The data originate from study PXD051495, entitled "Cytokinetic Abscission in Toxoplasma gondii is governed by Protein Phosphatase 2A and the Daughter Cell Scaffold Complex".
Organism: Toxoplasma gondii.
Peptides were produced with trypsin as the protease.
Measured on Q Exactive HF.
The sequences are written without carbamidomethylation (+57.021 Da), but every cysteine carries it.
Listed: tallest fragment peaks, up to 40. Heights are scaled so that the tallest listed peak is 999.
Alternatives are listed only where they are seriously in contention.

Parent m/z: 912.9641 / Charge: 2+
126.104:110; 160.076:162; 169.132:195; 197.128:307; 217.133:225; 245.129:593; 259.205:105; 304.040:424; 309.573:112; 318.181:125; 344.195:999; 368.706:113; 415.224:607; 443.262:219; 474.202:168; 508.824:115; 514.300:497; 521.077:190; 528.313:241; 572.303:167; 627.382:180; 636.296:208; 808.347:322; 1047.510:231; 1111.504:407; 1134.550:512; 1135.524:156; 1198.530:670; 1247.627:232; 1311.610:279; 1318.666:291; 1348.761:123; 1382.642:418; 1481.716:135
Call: VPFVAISGFVGDNM[+15.9949]VEK
ID confidence: 0.99
Could also be: n/a
Modifications: oxidation on M14 | Precursor error: +0.5 ppm | Share of listed intensity explained: 63% | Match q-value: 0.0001 | From protein: Elongation factor 1-alpha (TGME49_286420, A0A125YKL3) | Species: Toxoplasma gondii | Neutral mass: 1823.914 Da | Residues whose order the peaks leave open: V1-P2, G8-V10, G11-D12, N13-K17
Peak labels: 344.195 (b3) | 1198.530 (y11) | 245.129 (internal-PF) | 514.300 (b5) | 1382.642 (y13) | 1111.504 (y10) | 808.347 (y7) | 197.128 (b2) | 1311.610 (y12) | 528.313 (internal-PFVAI) | 217.133 (internal-PF-CO) | 443.262 (b4) | 636.296 (y5) | 169.132 (a2) | 627.382 (b6) | 572.303 (y5-CH4SO) | 1481.716 (y14) | 318.181 (internal-FVA)